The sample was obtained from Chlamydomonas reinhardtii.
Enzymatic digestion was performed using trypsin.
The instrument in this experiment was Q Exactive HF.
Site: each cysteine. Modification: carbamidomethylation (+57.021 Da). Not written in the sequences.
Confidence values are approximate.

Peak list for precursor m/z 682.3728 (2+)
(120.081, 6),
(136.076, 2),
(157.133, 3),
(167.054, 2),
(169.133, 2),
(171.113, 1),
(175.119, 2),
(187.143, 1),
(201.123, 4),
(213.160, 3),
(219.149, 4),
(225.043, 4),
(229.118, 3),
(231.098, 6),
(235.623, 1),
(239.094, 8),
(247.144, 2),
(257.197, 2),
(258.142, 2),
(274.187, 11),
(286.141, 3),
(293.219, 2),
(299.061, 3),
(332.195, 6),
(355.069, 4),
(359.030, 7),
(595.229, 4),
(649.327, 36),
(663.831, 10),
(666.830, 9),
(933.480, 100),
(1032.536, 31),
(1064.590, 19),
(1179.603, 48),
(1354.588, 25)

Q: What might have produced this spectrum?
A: AIFVGNLPYDVR
Assignment confidence: 0.99
Alternative assignments: none close

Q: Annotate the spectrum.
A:
m/z 933.480: y8
m/z 1179.603: y10
m/z 649.327: y5
m/z 1032.536: y9
m/z 274.187: y2
m/z 120.081: Imm-F
m/z 332.195: b3
m/z 219.149: FV-CO internal
m/z 157.133: a2
m/z 175.119: y1
m/z 136.076: Imm-Y
m/z 247.144: FV internal

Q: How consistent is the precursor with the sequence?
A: The calculated m/z comes out at 682.3721, for an error of +1.1 ppm.

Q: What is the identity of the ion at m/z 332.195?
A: Peak m/z 332.195 -> b3: the first 3 residues (AIF), charge 1+.

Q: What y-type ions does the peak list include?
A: y1, y2, y5, y8, y9 and y10.

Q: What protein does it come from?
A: RRM domain-containing protein (CHLRE_06g278239v5, A8J8W6), residues 36 to 47.